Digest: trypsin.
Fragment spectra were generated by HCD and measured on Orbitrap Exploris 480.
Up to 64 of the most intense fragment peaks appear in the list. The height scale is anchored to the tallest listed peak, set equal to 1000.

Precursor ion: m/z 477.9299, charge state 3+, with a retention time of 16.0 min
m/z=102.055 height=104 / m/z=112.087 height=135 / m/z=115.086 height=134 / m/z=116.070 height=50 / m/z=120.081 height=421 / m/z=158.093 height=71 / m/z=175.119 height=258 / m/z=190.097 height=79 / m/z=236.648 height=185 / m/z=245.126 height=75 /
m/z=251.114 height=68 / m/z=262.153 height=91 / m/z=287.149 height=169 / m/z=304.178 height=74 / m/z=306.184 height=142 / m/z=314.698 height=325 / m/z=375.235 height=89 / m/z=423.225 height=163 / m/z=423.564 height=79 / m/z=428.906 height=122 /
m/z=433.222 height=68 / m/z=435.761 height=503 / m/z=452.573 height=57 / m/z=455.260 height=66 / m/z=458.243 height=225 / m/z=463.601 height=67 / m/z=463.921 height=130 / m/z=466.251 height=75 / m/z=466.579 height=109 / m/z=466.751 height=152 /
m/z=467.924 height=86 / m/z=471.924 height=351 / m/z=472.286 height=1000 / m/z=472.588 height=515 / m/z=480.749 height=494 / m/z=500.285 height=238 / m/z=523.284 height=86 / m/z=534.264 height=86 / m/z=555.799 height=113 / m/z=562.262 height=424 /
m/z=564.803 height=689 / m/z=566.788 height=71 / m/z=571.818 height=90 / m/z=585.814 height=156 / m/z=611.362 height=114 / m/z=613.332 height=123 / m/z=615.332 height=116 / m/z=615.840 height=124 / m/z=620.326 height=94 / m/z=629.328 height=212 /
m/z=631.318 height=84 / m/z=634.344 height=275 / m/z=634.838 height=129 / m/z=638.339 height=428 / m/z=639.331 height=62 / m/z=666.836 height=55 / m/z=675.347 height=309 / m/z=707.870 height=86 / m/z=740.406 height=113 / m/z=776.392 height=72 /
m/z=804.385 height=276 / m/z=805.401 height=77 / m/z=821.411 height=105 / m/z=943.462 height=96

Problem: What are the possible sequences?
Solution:
1. FREELERPLSR | 99%

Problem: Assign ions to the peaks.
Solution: 102.055 E immonium, 112.087 R-NH3 immonium, 120.081 F immonium, 158.093 y1-NH3, 175.119 y1, 236.648 y4++, 245.126 y2-NH3, 262.153 y2, 287.149 b2-NH3, 304.178 b2, 306.184 y5-NH3++, 314.698 y5++, 375.235 y3, 428.906 y10+++, 433.222 b3, 435.761 y7++, 455.260 y4-NH3, 471.924 parent-H2O+++, 472.286 y4, 480.749 b7++, 500.285 y8++, 534.264 a4, 555.799 y9-H2O++, 562.262 b4, 564.803 y9++, 585.814 b9++, 611.362 y5-NH3, 620.326 b10-H2O++, 629.328 b10++, 634.344 y10-NH3++, 675.347 b5, 740.406 y6-NH3, 776.392 a6, 804.385 b6, 943.462 b7-NH3